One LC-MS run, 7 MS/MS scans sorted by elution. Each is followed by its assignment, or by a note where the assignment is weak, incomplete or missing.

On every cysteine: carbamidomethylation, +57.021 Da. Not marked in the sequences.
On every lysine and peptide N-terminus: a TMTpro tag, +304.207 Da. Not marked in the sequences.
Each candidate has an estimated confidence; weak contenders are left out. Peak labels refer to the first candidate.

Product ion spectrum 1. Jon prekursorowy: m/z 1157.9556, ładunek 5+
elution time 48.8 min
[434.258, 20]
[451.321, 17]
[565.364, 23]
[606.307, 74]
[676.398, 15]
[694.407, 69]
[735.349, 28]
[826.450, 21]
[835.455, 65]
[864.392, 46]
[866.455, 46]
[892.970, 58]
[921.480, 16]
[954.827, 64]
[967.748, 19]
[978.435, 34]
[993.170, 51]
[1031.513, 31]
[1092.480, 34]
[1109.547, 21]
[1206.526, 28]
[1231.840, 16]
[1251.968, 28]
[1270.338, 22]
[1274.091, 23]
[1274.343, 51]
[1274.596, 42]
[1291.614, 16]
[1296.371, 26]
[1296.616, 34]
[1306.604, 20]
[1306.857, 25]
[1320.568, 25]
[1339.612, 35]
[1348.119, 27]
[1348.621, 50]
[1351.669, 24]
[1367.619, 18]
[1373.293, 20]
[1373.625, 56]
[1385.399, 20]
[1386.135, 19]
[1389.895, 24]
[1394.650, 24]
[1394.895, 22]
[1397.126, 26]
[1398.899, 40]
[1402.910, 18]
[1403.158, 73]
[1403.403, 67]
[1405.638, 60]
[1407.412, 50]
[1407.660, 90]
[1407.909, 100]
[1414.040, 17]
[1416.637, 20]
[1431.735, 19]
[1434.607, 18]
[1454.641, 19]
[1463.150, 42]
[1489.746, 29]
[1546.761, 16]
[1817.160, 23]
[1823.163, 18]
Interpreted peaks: -
Proposed peptide: unassigned

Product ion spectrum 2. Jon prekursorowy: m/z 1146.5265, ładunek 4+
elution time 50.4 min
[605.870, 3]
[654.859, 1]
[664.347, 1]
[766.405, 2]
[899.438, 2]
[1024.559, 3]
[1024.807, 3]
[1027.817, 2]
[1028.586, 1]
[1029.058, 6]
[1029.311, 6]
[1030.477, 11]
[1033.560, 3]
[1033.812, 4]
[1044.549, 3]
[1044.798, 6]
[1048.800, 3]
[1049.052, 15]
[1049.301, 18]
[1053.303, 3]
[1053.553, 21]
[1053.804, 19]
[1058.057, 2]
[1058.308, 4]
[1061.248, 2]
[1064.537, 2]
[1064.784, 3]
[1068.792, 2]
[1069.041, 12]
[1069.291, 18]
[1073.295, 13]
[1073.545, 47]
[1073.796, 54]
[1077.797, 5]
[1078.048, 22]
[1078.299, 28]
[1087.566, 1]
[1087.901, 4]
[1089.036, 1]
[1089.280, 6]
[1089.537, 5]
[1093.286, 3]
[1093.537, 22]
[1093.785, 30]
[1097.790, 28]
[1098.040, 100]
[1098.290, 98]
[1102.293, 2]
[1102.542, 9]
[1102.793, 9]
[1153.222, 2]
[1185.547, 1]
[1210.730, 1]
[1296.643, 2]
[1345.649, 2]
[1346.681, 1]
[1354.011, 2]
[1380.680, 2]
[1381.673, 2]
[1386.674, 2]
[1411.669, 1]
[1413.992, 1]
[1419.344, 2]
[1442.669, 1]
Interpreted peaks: -
Proposed peptide: unassigned

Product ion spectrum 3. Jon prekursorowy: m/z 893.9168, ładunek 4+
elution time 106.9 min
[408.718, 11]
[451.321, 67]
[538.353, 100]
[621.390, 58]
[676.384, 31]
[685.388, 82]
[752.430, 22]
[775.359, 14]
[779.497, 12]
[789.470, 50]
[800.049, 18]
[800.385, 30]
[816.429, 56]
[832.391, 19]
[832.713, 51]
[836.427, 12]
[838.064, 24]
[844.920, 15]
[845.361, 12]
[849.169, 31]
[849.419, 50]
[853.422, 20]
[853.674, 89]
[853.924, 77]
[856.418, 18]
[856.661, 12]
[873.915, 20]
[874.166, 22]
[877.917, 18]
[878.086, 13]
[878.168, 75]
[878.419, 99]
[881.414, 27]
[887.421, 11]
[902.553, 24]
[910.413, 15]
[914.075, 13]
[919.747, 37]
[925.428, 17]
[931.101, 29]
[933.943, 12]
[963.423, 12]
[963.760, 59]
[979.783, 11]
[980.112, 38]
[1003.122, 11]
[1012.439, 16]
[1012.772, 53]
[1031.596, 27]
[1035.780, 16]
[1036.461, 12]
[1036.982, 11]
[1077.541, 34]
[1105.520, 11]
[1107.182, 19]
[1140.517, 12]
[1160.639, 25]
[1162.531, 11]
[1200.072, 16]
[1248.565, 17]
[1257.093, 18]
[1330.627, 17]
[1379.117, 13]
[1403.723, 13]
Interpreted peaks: y1 = 451.321, y2 = 538.353, y3 = 685.388, y4 = 816.429, y4^2 = 408.718, y6 = 1077.541, b3 = 676.384, b4 = 789.470, b5 = 902.553, b6 = 1031.596, b7 = 1160.639, b9 = 1403.723, b16^2 = 1162.531, b16^3 = 775.359, b18^2 = 1248.565, b18^3 = 832.713, b20^2 = 1379.117, b20^3 = 919.747, b21^3 = 963.423, b22^3 = 1012.439, y3-64 = 621.390, y4-64 = 752.430, y12-18^2 = 873.915, precursor-64^4 = 877.917, b22^3 13C = 1012.772
Proposed peptide: LEEIIEENES(+79.97)HTERTEGDNFMM(+15.99)SK (40%); else LEEIIEENESHTERT(+79.97)EGDNFMM(+15.99)SK (35%); else LEEIIEENESHT(+79.97)ERTEGDNFMM(+15.99)SK (25%)

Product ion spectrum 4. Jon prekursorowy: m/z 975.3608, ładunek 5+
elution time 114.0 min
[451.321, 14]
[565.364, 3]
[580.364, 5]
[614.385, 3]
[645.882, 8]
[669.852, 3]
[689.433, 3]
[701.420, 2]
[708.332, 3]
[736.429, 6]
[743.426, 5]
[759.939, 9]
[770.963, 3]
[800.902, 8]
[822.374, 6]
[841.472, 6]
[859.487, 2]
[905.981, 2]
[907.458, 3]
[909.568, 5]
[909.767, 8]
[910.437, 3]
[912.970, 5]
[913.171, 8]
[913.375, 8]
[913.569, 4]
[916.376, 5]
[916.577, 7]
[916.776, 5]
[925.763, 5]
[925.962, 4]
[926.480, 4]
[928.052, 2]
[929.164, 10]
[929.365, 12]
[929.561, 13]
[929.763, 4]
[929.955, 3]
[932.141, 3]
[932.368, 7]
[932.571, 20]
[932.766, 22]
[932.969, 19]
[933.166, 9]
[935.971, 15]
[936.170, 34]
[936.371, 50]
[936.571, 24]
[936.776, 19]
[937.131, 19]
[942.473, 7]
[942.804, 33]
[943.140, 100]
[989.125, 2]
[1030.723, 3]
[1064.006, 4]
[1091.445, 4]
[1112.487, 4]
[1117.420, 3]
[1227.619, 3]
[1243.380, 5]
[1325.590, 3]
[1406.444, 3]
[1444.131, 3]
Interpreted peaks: -
Proposed peptide: unidentified

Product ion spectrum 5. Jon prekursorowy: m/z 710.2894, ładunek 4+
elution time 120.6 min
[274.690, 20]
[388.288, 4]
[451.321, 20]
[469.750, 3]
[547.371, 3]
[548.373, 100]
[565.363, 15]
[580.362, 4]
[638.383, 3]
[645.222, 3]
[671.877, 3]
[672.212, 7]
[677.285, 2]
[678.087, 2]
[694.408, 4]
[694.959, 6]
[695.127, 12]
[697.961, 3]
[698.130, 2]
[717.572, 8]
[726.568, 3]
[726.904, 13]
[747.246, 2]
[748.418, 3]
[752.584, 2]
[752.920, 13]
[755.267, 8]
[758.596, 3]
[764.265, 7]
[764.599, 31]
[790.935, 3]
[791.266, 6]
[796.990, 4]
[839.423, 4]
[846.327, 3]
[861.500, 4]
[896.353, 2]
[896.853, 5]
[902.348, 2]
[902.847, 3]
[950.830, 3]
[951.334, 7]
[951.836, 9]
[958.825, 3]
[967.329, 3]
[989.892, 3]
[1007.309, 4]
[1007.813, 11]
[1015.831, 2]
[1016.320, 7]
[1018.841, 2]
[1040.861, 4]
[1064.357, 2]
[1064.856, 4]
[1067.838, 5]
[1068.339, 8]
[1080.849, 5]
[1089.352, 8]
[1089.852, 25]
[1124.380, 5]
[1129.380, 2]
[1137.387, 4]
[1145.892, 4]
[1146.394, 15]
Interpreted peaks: -
Proposed peptide: unknown

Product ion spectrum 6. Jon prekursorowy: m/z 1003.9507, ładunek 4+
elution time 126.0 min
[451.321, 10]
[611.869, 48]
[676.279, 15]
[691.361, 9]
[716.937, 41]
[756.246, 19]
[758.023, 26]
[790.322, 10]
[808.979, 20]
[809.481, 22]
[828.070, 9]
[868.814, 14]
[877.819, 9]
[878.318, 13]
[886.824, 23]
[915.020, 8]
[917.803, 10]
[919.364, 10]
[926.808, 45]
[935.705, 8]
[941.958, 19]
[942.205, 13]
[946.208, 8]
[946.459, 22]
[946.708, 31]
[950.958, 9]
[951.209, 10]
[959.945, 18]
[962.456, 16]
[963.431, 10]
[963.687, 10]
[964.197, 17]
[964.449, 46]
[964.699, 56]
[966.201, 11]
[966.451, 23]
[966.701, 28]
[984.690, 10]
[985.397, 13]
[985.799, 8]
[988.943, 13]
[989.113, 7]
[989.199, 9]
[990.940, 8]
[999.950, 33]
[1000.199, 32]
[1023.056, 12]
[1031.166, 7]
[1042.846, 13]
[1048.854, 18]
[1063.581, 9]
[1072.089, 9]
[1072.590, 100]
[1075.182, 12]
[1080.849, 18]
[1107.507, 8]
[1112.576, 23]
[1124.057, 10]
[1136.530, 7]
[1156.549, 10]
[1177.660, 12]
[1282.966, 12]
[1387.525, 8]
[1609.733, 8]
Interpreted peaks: -
Proposed peptide: unassigned

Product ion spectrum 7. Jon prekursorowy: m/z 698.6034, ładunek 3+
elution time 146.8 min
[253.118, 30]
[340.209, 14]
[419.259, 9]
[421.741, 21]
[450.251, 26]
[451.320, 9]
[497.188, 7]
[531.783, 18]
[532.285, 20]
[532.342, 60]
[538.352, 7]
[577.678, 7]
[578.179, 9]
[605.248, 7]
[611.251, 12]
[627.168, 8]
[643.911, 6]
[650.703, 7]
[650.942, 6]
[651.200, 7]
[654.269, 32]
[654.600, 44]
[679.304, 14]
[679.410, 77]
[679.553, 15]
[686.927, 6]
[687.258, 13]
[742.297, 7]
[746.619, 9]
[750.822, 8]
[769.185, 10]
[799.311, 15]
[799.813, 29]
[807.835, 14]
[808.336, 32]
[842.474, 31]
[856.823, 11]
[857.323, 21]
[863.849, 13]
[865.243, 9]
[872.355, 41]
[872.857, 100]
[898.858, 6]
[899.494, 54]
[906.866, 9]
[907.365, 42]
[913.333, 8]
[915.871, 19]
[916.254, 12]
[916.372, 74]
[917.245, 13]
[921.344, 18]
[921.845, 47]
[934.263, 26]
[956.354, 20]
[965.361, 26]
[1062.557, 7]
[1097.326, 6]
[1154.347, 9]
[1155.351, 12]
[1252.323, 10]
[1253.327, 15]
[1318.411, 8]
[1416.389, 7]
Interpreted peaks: -
Proposed peptide: unidentified

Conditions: Sample source (organism): Plasmodium falciparum 3D7. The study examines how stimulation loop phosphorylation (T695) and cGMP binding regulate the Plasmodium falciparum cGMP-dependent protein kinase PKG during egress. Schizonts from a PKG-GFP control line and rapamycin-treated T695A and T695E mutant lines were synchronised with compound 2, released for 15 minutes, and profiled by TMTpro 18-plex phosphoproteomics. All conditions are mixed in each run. Experimental condition: strain: 3D7; material: schizonts; treatment: compound 2 for 2 h then washout for 15 min; extract: phosphopeptides (SMOAC TiO2 and Fe-NTA), high pH reversed-phase fraction; tmt mix: PKG-GFP control, pkg T695A and pkg T695E lines (rapamycin treated), 3 biological x 2 technical replicates; fraction: 4. Proteolysis: trypsin. Mass spectrometer Orbitrap Eclipse, fragmentation CID.